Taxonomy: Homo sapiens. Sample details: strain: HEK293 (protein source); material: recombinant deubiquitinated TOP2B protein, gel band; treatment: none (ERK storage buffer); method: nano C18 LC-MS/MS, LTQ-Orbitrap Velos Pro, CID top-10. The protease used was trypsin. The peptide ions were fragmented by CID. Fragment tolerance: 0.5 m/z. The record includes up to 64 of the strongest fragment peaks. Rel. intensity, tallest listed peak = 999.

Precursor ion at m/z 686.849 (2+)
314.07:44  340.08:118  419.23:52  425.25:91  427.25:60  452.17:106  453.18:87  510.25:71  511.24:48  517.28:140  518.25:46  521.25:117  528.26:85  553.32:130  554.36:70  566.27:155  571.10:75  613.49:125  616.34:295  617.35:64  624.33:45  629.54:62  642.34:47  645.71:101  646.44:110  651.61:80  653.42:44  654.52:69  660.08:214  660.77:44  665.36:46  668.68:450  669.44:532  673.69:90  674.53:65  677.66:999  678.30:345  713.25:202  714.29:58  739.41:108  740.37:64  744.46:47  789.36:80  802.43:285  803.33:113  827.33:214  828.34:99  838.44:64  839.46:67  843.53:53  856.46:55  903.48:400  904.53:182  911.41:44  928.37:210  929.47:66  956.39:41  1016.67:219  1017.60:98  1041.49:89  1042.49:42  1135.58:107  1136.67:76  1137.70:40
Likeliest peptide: GGNGALTWVNNAAK
Conf.: 90%
Modified residues: none | Elemental formula: C59H93N19O19 | Bond coverage: 5 of 13 | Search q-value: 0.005 | From protein: Isoform Beta-1 of DNA topoisomerase 2-beta (TOP2B, Q02880-2) | Location: 15-28 | Taxon: Homo sapiens | Measured neutral mass: 1371.683 Da | Termini: one end was not made by the enzyme | Order not fixed by the main ion series: G1-A5, N10-K14
Assigned peaks:
- 340.08: b5-NH3
- 452.17: b6-H2O or y8 2+
- 517.28: y5
- 518.25: y5 M+1
- 553.32: b7-H2O
- 616.34: y6
- 617.35: y6 M+1
- 677.66: prec-H2O 2+
- 739.41: b8-H2O
- 802.43: y7
- 803.33: y7 M+1
- 838.44: b9-H2O
- 839.46: b9-NH3
- 856.46: b9
- 903.48: y8
- 904.53: y8 M+1
- 1016.67: y9
- 1017.60: y9 M+1